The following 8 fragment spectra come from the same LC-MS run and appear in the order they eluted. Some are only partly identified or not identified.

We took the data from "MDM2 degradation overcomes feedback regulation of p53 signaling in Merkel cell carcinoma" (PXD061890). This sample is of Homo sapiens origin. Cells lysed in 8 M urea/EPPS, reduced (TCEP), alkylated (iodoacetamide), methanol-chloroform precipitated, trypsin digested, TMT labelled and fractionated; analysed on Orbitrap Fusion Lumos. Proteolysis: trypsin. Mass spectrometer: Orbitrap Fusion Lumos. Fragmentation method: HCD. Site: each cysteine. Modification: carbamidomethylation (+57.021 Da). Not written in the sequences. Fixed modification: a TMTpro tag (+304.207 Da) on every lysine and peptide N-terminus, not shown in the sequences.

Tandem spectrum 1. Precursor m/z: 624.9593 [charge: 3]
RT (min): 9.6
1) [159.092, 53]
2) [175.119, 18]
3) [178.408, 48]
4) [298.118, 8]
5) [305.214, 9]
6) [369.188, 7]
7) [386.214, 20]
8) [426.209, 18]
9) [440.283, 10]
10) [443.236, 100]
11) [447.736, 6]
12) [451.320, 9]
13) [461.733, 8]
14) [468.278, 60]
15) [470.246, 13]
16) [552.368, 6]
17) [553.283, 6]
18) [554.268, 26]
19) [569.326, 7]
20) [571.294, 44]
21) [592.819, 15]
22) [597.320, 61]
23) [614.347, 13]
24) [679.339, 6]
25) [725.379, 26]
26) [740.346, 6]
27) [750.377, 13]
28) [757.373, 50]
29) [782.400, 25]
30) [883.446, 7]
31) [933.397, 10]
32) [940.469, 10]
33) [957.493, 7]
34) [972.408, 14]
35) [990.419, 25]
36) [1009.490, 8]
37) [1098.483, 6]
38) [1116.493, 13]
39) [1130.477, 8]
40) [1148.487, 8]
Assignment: unidentified

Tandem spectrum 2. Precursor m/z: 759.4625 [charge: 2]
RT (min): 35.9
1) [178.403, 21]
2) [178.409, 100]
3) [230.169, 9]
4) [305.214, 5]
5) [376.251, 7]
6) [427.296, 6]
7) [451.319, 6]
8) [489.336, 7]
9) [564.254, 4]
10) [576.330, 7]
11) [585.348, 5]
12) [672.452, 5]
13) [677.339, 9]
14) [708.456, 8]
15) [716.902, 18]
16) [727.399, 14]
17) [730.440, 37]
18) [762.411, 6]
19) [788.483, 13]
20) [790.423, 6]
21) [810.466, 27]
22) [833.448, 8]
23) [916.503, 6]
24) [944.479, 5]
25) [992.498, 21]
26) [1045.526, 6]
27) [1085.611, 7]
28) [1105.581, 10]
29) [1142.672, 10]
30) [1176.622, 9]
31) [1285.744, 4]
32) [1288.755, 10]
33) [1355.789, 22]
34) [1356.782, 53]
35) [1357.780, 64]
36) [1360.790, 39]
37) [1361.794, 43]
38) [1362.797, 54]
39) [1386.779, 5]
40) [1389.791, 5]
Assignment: ALIADSGLK with a sodium ion in place of a proton (+21.982 Da) (unlocalised)
How sure: 0.40
Runners-up: something else, 0.60
Fragment matches: tag ion = 305.214, b1 = 376.251, y1 = 451.319, b2 = 489.336, y4 = 708.456, b5 = 810.466, y6 = 916.503, y8 = 1142.672

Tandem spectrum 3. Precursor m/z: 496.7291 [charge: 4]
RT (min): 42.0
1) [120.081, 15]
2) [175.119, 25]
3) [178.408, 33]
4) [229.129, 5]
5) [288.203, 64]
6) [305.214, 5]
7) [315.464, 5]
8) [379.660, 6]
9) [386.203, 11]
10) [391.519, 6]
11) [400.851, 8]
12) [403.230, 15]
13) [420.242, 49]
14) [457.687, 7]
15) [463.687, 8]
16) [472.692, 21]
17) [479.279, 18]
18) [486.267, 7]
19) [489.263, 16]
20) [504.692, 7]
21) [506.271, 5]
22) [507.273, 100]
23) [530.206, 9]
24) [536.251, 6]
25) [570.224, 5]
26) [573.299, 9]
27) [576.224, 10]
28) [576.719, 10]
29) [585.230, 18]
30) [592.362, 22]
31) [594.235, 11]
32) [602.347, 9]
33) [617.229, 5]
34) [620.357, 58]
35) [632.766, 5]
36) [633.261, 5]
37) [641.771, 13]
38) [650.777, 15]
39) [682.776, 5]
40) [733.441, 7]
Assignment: DSLLQDGEFSM(ox)DLR + a calcium ion in place of two protons (+37.947 Da) (site open)
How sure: 0.90
Runners-up: nothing close
Fragment matches: imm F = 120.081, y1 = 175.119, y2 = 288.203, tag ion = 305.214, y3-NH3 = 386.203, y3 = 403.230, b1 = 420.242, y8-CH4SO++ = 472.692, a2 = 479.279, y4-CH4SO = 486.267, b2-H2O = 489.263, y8++ = 504.692, b2 = 507.273, y5-CH4SO = 573.299, a3 = 592.362, b3-H2O = 602.347, y10-H2O++ = 617.229, b3 = 620.357, y11-CH4SO++ = 650.777, y11++ = 682.776, b4 = 733.441

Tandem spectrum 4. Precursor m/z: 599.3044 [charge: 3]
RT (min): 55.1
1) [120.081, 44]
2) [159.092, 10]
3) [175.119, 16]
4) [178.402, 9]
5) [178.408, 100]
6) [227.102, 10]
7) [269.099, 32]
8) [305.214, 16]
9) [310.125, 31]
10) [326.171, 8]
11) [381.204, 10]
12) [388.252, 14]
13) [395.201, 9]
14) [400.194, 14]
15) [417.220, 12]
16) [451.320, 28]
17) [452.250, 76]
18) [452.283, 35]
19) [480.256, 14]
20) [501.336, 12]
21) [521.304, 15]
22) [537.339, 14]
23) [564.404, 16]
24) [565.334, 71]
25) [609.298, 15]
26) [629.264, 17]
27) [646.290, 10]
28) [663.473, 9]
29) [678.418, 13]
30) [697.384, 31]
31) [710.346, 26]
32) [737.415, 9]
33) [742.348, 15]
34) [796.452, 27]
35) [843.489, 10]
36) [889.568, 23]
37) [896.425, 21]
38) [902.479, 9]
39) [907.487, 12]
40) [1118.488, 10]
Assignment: no reliable match

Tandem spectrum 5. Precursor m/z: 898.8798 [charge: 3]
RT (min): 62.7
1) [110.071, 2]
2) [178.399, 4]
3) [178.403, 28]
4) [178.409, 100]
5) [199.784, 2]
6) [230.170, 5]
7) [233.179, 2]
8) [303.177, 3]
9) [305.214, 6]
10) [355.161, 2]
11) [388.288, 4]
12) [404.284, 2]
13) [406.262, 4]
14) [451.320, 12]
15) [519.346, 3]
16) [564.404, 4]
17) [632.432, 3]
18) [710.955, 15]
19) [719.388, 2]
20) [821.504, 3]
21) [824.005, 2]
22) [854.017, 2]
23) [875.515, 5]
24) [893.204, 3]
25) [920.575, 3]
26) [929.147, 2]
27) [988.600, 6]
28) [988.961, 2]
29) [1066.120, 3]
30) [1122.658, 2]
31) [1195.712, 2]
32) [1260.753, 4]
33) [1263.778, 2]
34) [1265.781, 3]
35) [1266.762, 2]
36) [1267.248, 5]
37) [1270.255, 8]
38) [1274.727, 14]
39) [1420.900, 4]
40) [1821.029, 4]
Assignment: TILNELKPEQVEQLK
How sure: 0.99
Runners-up: nothing close
Modifications: only the fixed ones; Elemental formula: C103[13C]21H211N23[15N]6O35; Cleavages seen: 11 of 14
Fragment matches: tag ion = 305.214, int. PEQ = 355.161, b1 = 406.262, y1 = 451.320, b2 = 519.346, y2 = 564.404, b3 = 632.432, b7++ = 710.955, y4 = 821.504, b9++ = 824.005, y9++ = 854.017, b5 = 875.515, precursor-NH3+++ = 893.204, y5 = 920.575, b6 = 988.600, b13++ = 1066.120, b14++ = 1122.658, y8 = 1274.727, b7 = 1420.900

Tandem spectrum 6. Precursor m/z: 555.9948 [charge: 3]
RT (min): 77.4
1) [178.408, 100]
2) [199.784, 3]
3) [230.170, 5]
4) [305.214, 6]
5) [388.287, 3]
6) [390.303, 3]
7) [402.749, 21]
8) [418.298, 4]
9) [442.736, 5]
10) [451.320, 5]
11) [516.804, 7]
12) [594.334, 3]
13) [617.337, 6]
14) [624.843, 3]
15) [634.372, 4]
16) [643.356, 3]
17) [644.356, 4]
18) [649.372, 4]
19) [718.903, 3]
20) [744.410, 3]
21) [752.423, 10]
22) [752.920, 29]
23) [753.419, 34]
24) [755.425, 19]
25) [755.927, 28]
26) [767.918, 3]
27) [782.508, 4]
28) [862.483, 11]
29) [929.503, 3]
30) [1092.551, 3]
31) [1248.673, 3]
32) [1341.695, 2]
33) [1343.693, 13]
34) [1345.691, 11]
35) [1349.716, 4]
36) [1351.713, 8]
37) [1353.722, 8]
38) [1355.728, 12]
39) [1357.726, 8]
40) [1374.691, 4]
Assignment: ISELDAFLK, carrying a sodium ion in place of a proton (+21.982 Da) at an undetermined site
How sure: 0.40
Runners-up: something else, 0.60
Fragment matches: tag ion = 305.214, a1 = 390.303, b1 = 418.298, y1 = 451.320, y6++ = 516.804, y8++ = 624.843, b3 = 634.372, y4 = 782.508, y8 = 1248.673

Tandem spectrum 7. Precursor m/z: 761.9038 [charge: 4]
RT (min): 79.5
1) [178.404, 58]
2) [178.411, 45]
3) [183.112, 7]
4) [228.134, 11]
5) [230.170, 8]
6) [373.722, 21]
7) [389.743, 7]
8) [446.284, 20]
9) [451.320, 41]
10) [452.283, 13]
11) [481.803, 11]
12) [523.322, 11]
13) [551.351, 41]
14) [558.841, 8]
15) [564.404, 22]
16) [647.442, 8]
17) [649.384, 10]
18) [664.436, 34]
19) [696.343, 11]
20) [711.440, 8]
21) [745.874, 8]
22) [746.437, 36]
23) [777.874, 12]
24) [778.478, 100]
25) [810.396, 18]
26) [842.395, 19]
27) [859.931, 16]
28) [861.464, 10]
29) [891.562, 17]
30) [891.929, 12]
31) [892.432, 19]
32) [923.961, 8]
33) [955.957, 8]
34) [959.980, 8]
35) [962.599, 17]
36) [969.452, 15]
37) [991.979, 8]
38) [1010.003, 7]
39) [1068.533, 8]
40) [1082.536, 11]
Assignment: FVLNLATAQVEYSEDQQAM(ox)LK + a sodium ion in place of a proton (+21.982 Da) (site open)
How sure: 0.90
Runners-up: nothing close
Fragment matches: int. LN = 228.134, y1 = 451.320, b1 = 452.283, b2 = 551.351, y2 = 564.404, y3-CH4SO = 647.442, b3 = 664.436, y9++ = 696.343, y3 = 711.440, y10-CH4SO++ = 745.874, y10++ = 777.874, b4 = 778.478, y11-CH4SO++ = 810.396, y11++ = 842.395, y12-CH4SO++ = 859.931, b5 = 891.562, y12++ = 891.929, y12++ iso1 = 892.432, y13-CH4SO++ = 923.961, y13++ = 955.957, b6 = 962.599

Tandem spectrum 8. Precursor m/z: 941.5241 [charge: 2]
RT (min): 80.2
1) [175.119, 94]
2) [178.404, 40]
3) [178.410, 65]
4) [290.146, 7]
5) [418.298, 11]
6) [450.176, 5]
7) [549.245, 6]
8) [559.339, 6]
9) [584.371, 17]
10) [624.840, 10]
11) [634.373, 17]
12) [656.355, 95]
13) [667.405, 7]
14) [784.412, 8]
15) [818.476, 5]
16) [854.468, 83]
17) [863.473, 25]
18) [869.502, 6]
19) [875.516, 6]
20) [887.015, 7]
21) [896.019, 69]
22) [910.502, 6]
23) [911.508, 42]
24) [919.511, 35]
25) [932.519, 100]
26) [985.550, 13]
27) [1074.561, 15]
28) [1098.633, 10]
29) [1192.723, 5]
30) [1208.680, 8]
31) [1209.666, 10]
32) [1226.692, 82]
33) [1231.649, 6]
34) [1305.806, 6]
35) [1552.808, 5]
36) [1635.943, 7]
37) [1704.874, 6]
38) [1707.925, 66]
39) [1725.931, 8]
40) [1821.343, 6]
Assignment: LTDQLPLIIVCDR and a sodium ion in place of a proton (+21.982 Da), position not fixed by the fragments
How sure: 0.90
Runners-up: nothing close
Fragment matches: y1 = 175.119, y2 = 290.146, b1 = 418.298, y3 = 450.176, y4 = 549.245, b3 = 656.355, b4 = 784.412, precursor-H2O++ = 932.519, y8 = 985.550, y9 = 1098.633, y10-H2O = 1208.680, y10-NH3 = 1209.666, y10 = 1226.692, b12 = 1707.925